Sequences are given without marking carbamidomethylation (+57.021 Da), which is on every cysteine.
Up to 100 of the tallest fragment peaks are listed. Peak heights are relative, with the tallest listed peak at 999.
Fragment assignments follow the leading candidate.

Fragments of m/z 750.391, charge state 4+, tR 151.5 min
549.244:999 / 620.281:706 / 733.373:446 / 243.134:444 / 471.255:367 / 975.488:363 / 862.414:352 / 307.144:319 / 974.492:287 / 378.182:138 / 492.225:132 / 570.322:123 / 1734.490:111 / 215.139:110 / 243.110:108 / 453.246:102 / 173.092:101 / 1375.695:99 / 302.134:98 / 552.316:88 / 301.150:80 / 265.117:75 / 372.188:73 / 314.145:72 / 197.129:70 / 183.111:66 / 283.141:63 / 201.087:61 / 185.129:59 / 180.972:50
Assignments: {"y2": 307.144, "y3": 378.182, "y4": 492.225, "y5": 549.244, "y6": 620.281, "y7": 733.373, "y8": 862.414, "y9": 975.488, "y13": 1375.695, "b6": 471.255, "b7": 570.322, "y6-NH3++": 302.134, "b6-H2O": 453.246, "b7-H2O": 552.316, "b11-H2O": 974.492, "int(AT)": 173.092, "int(AI)": 185.129, "int(LT-H2O)": 197.129, "int(AE)": 201.087, "int(LT)": 215.139, "int(AGN)": 243.110, "int(LE)": 243.134, "int(YT)": 265.117, "int(GATA)": 301.150, "int(AGNA)": 314.145}
Rank 1: VGATAAVYTSAILEYLTAEVLELAGNACK
Confidence in the match: probable, 90%
Modifications: only the fixed ones
Formula: C133H216N32O44S
Theoretical neutral mass: 2997.5369 Da
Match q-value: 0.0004
Stretches of unproven order: V1-A6, Y8-L16, T17-V20, C28-K29

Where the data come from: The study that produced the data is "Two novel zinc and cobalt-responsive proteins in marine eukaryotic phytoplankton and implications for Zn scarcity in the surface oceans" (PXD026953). Recorded for this sample: organism: Thalassiosira pseudonana; strain: CCMP1335; material: whole cells; treatment: cobalt added (no zinc); time: log phase; medium: EDTA-buffered trace metal seawater medium. Protease: trypsin. Spectra were acquired on Q Exactive.